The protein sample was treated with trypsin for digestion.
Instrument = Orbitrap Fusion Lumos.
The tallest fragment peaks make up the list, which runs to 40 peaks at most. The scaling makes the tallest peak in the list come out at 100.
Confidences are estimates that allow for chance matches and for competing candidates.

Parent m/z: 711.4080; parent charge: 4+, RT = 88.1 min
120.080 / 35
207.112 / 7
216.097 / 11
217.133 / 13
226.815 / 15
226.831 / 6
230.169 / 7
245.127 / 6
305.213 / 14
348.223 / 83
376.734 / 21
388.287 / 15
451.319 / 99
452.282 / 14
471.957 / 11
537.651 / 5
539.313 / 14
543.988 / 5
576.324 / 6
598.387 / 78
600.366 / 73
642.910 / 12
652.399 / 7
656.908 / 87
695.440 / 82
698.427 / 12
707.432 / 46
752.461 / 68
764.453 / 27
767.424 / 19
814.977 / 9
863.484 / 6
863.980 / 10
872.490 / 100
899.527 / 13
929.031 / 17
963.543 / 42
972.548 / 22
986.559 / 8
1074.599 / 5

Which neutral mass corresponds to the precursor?
Applying (m/z − 1.00728) × 4 yields 2841.603 Da.

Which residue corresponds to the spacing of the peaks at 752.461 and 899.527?
A difference of 147.066 is observed; it matches phenylalanine (F), residue mass 147.068.

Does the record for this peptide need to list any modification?
Yes, this peptide carries a TMTpro tag on the N-terminus, a TMTpro tag on K5 and a TMTpro tag on K17.

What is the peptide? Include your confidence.
(tmtpro)-FSIDK(tmtpro)LTNTDLSFGPFK(tmtpro), high

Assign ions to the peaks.
mz,ion
872.490,b10 2+
451.319,y1
656.908,b6 2+
348.223,y3 2+
695.440,y3
598.387,y2
600.366,b5 2+
752.461,y4
707.432,b7 2+
963.543,b12-H2O 2+
120.080,imm(F)
764.453,b8 2+
972.548,b12 2+
376.734,y4 2+
767.424,b4
929.031,b11 2+
539.313,b2
452.282,b1
305.213,cleaved tag
899.527,y5
217.133,int PF-CO
698.427,b7-H2O 2+
216.097,int TN
863.980,b10-NH3 2+
814.977,b9 2+
986.559,y6
652.399,b3
245.127,int PF
863.484,b10-H2O 2+
1074.599,b14 2+

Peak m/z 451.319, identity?
What appears at m/z 451.319 is y1, namely the last residue (K), charge 1+.

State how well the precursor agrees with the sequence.
theoretical_mz=711.4097; error=-2.4 ppm.

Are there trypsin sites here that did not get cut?
Uncut after K5; total 1.